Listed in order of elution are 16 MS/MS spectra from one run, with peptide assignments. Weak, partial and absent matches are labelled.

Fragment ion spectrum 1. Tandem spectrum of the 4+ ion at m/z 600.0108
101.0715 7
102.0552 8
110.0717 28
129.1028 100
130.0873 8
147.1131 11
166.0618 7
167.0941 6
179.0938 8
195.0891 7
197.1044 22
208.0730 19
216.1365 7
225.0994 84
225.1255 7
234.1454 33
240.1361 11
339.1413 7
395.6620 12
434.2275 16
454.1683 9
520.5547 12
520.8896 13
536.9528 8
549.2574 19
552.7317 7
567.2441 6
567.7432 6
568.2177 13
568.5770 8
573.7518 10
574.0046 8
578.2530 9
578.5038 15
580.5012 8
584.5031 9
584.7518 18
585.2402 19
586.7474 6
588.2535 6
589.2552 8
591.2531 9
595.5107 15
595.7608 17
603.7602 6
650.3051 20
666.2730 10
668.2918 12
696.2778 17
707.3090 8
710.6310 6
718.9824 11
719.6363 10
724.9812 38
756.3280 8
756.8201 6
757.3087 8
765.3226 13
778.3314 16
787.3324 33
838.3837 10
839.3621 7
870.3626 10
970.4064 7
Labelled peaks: 101.07 immonium Q, 102.06 immonium E, 110.07 immonium H, 129.10 y1-H2O, 130.09 y1-NH3, 147.11 y1, 197.10 a2, 216.14 y2-H2O, 225.10 b2, 234.15 y2, 339.14 b3, 434.23 y4, 454.17 b4, 520.55 b13^3, 520.89 b13^3 M+1, 549.26 y5, 568.22 b5, 578.25 y20^4, 578.50 y20^4 M+1, 591.25 y11^2, 595.51 p-H2O^4, 595.76 p-NH3^4, 650.31 y6, 666.27 b11^2, 696.28 b6, 724.98 y19^3, 778.33 y14-H2O^2, 787.33 y14^2, 838.38 y8
Match: SHNDNQKPKEDVESTTDAESK with a calcium ion in place of two protons (+37.947 Da); the site is not settled
Estimated probability: 90%

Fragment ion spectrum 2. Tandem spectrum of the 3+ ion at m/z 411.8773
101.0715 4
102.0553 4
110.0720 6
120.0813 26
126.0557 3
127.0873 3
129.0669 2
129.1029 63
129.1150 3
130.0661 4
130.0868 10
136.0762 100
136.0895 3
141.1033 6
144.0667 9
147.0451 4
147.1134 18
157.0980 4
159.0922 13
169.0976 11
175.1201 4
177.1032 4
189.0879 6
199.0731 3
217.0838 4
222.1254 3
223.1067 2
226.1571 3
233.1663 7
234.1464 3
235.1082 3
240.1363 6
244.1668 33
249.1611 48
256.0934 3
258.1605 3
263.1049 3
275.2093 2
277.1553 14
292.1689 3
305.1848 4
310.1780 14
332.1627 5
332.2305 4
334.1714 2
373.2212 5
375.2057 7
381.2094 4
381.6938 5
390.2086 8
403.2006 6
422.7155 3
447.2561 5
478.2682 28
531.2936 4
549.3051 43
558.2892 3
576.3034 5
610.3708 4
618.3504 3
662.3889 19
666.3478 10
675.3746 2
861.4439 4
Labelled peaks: 102.06 immonium E, 129.10 y1-H2O, 130.09 y1-NH3, 147.11 y1, 159.09 immonium W, 189.09 a2, 199.07 b2-H2O, 217.08 b2, 256.09 b3-H2O, 275.21 y2, 332.23 y3, 422.72 y7-NH3^2, 447.26 y4, 558.29 y5-H2O, 576.30 y5, 675.37 y6, 861.44 y7
Match: DTGVWVEN(+0.98)GKK
Estimated probability: 90%

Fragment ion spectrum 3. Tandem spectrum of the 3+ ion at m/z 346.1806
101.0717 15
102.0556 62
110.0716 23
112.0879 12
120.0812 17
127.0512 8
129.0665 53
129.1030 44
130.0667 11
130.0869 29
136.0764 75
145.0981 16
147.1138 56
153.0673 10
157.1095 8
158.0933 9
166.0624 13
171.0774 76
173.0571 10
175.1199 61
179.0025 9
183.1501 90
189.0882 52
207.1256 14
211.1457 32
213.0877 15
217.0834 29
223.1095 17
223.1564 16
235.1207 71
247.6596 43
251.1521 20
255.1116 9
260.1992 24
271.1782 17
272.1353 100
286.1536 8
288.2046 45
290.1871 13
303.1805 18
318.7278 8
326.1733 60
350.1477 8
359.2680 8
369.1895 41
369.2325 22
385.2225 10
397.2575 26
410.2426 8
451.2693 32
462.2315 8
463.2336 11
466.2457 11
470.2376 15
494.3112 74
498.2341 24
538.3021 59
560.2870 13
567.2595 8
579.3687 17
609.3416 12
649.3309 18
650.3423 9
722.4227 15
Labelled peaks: 102.06 immonium E, 112.09 immonium R-NH3, 136.08 immonium Y, 157.11 y1-H2O, 158.09 y1-NH3, 175.12 y1, 255.11 b2-NH3, 271.18 y2-NH3, 272.14 b2, 288.20 y2, 369.19 b3, 451.27 y3, 470.24 a4, 498.23 b4, 538.30 y4, 567.26 b5-H2O, 649.33 y5-H2O
Match: RDPESYLR via the M+1 peak
Estimated probability: 99%

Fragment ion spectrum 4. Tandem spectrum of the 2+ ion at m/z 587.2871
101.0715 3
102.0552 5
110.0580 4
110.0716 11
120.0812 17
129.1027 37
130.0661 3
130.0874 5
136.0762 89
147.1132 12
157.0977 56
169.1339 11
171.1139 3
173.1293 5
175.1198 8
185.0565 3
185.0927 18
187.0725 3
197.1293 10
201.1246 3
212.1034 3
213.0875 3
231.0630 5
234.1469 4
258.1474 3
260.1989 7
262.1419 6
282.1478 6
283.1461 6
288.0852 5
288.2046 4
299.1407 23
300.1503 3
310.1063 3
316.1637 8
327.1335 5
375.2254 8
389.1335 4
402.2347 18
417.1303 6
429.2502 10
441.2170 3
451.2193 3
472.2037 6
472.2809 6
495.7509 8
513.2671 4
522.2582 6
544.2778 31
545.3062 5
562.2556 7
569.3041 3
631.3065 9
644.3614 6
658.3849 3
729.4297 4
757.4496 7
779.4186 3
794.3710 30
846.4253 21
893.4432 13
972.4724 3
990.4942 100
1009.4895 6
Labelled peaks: 102.06 immonium E, 129.10 y1-H2O, 130.09 y1-NH3, 147.11 y1, 231.06 b2, 234.15 y2, 288.09 b3, 389.13 a4, 402.23 y4, 417.13 b4, 513.27 y5-H2O, 644.36 y6, 757.45 y7
Match: N(+0.98)DGEILEPASK
Estimated probability: 90%

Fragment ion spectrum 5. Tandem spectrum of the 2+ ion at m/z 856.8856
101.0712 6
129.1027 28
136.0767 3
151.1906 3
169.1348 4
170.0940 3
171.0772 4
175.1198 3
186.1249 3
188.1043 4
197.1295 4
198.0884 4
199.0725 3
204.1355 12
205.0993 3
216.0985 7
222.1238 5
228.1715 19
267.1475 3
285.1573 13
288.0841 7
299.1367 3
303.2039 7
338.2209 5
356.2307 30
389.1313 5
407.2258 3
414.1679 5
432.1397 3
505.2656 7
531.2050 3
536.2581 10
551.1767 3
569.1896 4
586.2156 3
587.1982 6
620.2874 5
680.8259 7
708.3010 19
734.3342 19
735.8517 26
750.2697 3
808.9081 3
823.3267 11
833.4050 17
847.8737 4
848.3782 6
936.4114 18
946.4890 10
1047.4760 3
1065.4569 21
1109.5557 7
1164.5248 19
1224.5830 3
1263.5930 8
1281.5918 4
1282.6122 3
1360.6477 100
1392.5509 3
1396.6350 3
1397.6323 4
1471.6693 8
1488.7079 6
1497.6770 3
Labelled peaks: 101.07 a1, 129.10 y1-H2O, 136.08 immonium Y, 186.12 y2-H2O, 188.10 a2, 198.09 b2-H2O, 199.07 b2-NH3, 204.14 y2, 216.10 b2, 288.08 internal-N(+0.98)GD, 299.14 b3-H2O, 303.20 y3, 389.13 internal-TN(+0.98)GD, 414.17 b4-H2O, 432.14 internal-NDSD, 505.27 y5, 586.22 b6-H2O, 587.20 b6-NH3, 620.29 y6, 734.33 y7, 750.27 b7-NH3, 833.41 y8, 847.87 p-H2O^2, 848.38 p-NH3^2, 946.49 y9, 1109.56 y10, 1224.58 y11, 1263.59 y12-H2O, 1281.59 y12, 1392.55 b13-H2O, 1396.64 y13, 1397.63 y13 M+1, 1497.68 y14
Match: QSTN(+0.98)GDYLVNDSDVGK
Estimated probability: 99%

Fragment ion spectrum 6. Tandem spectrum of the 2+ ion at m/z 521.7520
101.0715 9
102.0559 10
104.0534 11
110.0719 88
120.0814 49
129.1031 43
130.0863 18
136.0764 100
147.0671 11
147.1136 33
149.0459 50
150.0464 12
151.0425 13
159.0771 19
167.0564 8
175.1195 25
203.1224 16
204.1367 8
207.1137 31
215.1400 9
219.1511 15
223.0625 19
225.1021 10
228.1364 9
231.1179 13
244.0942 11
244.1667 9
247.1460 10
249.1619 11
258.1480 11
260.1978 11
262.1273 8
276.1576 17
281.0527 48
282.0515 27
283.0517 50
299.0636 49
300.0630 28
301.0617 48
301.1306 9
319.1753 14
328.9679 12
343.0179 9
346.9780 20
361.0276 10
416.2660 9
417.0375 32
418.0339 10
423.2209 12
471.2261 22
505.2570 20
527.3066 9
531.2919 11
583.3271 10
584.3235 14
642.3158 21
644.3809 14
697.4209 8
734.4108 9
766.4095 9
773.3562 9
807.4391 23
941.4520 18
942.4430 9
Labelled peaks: 104.05 immonium M, 110.07 immonium H, 175.12 y1, 319.18 y3, 471.23 y8^2, 505.26 y4, 642.32 y5, 773.36 y6, 941.45 y8
Match: TPAMHWSGR
Estimated probability: 90%

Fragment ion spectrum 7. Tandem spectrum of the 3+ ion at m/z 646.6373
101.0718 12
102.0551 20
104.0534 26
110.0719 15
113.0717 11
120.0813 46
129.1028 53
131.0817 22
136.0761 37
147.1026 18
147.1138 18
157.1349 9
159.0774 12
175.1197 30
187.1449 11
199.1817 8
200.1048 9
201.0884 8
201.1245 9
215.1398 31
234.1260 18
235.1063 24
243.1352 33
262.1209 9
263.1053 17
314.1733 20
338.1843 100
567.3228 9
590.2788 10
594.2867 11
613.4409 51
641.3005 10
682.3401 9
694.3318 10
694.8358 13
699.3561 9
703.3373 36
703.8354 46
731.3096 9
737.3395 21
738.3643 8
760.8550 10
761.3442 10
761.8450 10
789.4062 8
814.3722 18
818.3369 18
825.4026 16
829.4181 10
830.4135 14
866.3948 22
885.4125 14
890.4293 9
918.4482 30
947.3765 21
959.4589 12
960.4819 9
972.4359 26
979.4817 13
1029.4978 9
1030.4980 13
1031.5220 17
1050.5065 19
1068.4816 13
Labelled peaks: 102.06 immonium E, 104.05 immonium M, 131.08 a2, 136.08 immonium Y, 159.08 b2, 175.12 y1, 262.12 a3, 338.18 y2, 731.31 y5, 760.86 y12^2, 818.34 y6, 890.43 y14^2, 947.38 y7
Match: GTMKDPIIIESYDDYR with a sodium ion in place of a proton (+21.982 Da) (unlocalised)
Estimated probability: 40%

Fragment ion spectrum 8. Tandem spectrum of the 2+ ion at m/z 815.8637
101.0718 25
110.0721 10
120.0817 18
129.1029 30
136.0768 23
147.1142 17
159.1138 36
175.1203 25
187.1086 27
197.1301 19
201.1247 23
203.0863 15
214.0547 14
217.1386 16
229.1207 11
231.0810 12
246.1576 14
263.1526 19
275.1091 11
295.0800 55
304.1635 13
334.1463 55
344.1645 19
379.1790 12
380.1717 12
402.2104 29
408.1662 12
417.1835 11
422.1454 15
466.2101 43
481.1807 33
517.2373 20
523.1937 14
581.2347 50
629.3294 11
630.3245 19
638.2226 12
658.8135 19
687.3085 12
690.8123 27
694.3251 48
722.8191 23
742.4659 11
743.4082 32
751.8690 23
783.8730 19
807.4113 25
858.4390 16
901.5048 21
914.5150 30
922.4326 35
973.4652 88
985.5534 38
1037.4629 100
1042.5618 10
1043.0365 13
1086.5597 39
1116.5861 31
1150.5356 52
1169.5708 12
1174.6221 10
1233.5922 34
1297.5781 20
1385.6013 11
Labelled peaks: 159.11 a2, 175.12 y1, 187.11 b2, 379.18 y3, 402.21 y4-CH4SO, 408.17 internal-MM(+31.99)I, 466.21 y4, 481.18 b4, 517.24 y5-CH4SO, 523.19 internal-MM(+31.99)ID, 581.23 y5, 630.32 y6-CH4SO, 690.81 y12-CH4SO^2, 694.33 y6, 722.82 y12^2, 743.41 y7-CH4SO, 807.41 y7, 858.44 y8-CH4SO, 922.43 y8, 973.47 y9-CH4SO, 1037.46 y9, 1150.54 y10
Match: SVMM(+31.99)IDDLLDSGM(+15.99)R
Estimated probability: 80%
Also possible: SVM(+31.99)MIDDLLDSGM(+15.99)R [5%]

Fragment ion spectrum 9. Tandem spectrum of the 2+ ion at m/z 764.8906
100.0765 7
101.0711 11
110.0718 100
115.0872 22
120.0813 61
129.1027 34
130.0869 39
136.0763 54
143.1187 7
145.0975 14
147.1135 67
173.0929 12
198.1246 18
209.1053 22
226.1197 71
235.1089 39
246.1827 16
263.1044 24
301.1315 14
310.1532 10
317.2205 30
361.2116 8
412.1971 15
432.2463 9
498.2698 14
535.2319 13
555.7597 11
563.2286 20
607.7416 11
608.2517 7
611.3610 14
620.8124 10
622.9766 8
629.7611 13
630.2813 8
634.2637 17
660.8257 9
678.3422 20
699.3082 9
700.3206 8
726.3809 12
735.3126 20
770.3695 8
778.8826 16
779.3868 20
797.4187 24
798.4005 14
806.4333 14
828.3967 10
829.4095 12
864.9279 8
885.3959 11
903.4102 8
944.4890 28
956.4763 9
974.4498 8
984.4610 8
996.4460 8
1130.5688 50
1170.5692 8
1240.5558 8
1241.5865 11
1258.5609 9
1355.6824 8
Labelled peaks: 101.07 immonium Q, 110.07 immonium H, 120.08 immonium F, 129.10 y1-H2O, 130.09 y1-NH3, 145.10 a2, 147.11 y1, 173.09 b2, 198.12 internal-PQ-CO, 226.12 internal-PQ, 246.18 y2, 361.21 y3, 412.20 internal-PQW, 498.27 y4, 620.81 y10-H2O^2, 678.34 y11^2, 726.38 y6, 797.42 y7, 944.49 y8, 1130.57 y9, 1355.68 y11
Match: ATPQWFADLHDVK via the M+1 peak
Estimated probability: 99%

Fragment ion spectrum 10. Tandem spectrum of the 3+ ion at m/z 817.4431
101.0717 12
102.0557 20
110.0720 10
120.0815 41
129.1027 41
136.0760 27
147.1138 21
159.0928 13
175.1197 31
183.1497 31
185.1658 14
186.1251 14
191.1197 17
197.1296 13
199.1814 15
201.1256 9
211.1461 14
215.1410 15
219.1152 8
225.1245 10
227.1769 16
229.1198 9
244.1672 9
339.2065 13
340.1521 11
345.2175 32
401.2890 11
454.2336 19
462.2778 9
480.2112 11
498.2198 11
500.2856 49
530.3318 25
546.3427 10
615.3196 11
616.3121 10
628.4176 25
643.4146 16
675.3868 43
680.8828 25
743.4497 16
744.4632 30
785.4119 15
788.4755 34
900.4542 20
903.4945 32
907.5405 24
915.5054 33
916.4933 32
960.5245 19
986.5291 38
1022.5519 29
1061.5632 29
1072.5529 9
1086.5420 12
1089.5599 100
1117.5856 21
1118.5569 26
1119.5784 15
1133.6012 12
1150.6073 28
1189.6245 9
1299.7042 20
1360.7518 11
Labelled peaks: 101.07 immonium Q, 102.06 immonium E, 129.10 y1-H2O, 136.08 immonium Y, 147.11 y1, 339.21 internal-PLQ, 345.22 y3, 454.23 internal-PLQD, 530.33 y5, 546.34 b4, 643.41 y6, 675.39 b5, 680.88 y12^2, 744.46 y7, 788.48 b6, 903.49 b7, 907.54 y8, 960.52 b8, 1022.55 y9, 1061.56 a9, 1072.55 b9-NH3, 1089.56 b9, 1133.60 y10-NH3, 1150.61 y10, 1299.70 b11, 1360.75 y12
Match: RLYLELN(+0.98)GEPLQDYTLGKPTK via the M+1 peak
Estimated probability: 90%

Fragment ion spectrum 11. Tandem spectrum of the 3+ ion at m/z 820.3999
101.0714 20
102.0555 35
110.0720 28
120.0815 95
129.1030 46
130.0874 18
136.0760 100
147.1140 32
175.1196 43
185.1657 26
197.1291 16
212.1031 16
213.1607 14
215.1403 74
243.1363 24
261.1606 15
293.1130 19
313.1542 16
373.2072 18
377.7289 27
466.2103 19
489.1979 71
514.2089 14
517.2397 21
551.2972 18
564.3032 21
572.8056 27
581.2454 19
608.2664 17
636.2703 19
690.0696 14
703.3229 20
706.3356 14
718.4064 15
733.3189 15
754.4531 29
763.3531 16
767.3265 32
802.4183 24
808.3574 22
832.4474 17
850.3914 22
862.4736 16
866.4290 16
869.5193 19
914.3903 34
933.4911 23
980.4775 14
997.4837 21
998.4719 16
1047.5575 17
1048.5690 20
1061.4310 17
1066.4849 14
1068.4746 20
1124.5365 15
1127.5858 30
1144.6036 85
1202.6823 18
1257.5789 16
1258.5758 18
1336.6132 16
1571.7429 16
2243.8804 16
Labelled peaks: 102.06 a1, 120.08 immonium F, 136.08 immonium Y, 175.12 y1, 215.14 a2, 243.14 b2, 313.15 internal-TPN, 572.81 y10^2, 718.41 y6, 832.45 y7, 933.49 y8, 1047.56 y9, 1048.57 y9 M+1, 1066.48 b9-H2O, 1127.59 y10-NH3, 1144.60 y10
Match: EIFTSDDIYETPNTNSTLIER via the M+1 peak
Estimated probability: 90%

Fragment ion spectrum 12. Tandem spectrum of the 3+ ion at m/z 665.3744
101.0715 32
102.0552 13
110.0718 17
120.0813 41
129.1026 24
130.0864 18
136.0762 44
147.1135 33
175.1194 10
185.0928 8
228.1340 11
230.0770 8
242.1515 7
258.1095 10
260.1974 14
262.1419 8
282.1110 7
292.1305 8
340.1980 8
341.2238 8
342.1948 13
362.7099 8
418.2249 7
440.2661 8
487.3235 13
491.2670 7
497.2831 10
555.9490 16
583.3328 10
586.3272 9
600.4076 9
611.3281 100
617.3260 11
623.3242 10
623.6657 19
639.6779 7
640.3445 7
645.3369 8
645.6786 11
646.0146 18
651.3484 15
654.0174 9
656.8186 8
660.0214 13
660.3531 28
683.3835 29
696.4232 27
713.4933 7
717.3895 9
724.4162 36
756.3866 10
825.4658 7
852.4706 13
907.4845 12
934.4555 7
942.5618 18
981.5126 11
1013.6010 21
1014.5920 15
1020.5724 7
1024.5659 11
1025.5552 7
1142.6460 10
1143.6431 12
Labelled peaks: 101.07 immonium Q, 102.06 immonium E, 129.10 y1-H2O, 130.09 y1-NH3, 147.11 y1, 260.20 y2, 362.71 b7^2, 418.22 b8-NH3^2, 440.27 b4, 487.32 y4, 491.27 b9^2, 497.28 b5, 583.33 a6, 600.41 y5, 611.33 b6, 683.38 y12-H2O^2, 713.49 y6, 724.42 b7, 852.47 b8, 942.56 y8, 981.51 b9, 1013.60 y9, 1142.65 y10, 1143.64 y10 M+1
Match: RPSVGNIQEANN(+0.98)LLNIIK
Estimated probability: 55%
Also possible: RPSVGNIQEAN(+0.98)NLLNIIK [45%]

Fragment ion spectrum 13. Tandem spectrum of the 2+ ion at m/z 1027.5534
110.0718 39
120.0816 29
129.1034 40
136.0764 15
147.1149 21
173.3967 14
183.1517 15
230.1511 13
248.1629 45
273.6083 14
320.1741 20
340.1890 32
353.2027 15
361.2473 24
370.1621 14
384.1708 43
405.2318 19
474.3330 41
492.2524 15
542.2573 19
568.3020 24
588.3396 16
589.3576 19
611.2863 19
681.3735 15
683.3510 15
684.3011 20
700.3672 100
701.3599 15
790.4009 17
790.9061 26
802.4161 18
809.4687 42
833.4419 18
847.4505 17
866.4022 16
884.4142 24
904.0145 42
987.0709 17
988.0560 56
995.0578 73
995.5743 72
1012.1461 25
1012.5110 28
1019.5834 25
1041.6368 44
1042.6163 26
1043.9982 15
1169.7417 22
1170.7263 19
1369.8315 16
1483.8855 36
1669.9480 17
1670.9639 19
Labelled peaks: 110.07 immonium H, 129.10 y1-H2O, 147.11 y1, 230.15 y2-H2O, 248.16 y2, 320.17 b3-CH4SO, 340.19 internal-PEI, 361.25 y3, 384.17 b3, 474.33 y4, 568.30 internal-PEIID, 589.36 y5, 611.29 b10-NH3^2, 684.30 b5, 790.40 b13^2, 790.91 b13^2 M+1, 866.40 b7-H2O, 884.41 b7, 904.01 y15^2, 1012.51 b8, 1041.64 y9, 1169.74 y10, 1369.83 y12, 1483.89 y13, 1669.95 y14, 1670.96 y14 M+1
Match: M(+15.99)VHWNSIKPEIIDLLTK via the M+1 peak
Estimated probability: 90%

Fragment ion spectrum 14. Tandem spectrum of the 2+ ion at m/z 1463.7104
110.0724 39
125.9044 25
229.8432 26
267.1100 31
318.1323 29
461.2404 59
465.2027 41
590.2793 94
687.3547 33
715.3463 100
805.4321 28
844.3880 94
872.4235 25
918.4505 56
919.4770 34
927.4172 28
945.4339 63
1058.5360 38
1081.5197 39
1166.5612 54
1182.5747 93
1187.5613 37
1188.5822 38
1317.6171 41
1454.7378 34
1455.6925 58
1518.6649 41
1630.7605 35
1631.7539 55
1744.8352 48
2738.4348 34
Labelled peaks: 110.07 immonium H, 267.11 internal-HE, 318.13 b3, 461.24 y4, 465.20 b4, 590.28 y5, 687.35 a6, 715.35 b6, 844.39 b7, 918.45 y8, 927.42 b8-H2O, 945.43 b8, 1058.54 b9, 1081.52 y9, 1166.56 y20-NH3^2, 1182.57 y10, 1187.56 b10, 1317.62 b23-NH3^2, 1518.66 b13, 1631.75 b14, 1744.84 b15
Match: TSEFLHETLEESN(+0.98)LITYNTIENAEK
Estimated probability: 80%
Also possible: TSEFLHETLEESNLITYNTIENAEK via the M+1 peak [10%]

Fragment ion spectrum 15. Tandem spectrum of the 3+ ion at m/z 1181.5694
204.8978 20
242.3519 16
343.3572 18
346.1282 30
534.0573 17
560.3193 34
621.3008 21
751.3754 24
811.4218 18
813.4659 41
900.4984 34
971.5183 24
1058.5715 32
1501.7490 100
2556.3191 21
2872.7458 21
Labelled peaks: 346.13 b3, 751.38 y15^2, 813.47 y8, 900.50 y9, 1058.57 y11, 1501.75 y15
Match: SEEFLSDM(+15.99)FGILQSQN(+0.98)VVPMNTSASPISGGNLR
Estimated probability: 35%
Also possible: SEEFLSDM(+15.99)FGILQ(+0.98)SQNVVPMNTSASPISGGNLR [10%]; SEEFLSDM(+15.99)FGILQSQ(+0.98)NVVPMNTSASPISGGNLR [10%]; SEEFLSDM(+15.99)FGILQSQNVVPMNTSASPISGGNLR via the M+1 peak [5%]

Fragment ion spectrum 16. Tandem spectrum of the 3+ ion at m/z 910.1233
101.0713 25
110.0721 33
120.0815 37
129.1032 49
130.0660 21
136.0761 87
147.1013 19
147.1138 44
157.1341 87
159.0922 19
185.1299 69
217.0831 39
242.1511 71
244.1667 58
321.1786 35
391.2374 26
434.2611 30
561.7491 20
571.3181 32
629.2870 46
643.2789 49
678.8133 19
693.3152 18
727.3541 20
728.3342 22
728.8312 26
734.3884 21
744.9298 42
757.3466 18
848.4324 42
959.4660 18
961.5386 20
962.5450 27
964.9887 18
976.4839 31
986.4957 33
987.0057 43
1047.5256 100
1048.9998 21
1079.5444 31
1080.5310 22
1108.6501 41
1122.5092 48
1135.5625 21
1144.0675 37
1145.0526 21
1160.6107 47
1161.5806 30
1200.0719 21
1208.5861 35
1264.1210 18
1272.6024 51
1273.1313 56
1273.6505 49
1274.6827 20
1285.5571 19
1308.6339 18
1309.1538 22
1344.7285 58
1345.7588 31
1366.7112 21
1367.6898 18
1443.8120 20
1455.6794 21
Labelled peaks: -
Match: no confident match

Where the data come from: The sample was obtained from Saccharomyces cerevisiae. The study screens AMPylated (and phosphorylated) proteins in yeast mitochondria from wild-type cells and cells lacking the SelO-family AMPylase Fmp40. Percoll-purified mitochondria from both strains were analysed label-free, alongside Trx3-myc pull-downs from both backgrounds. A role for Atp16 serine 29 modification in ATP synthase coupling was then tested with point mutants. Experimental condition: material: mitochondria; genotype: fmp40 deletion; method: Orbitrap Exploris 480, DDA positive mode. Protein cleavage by trypsin. Note that fragmentation was by HCD.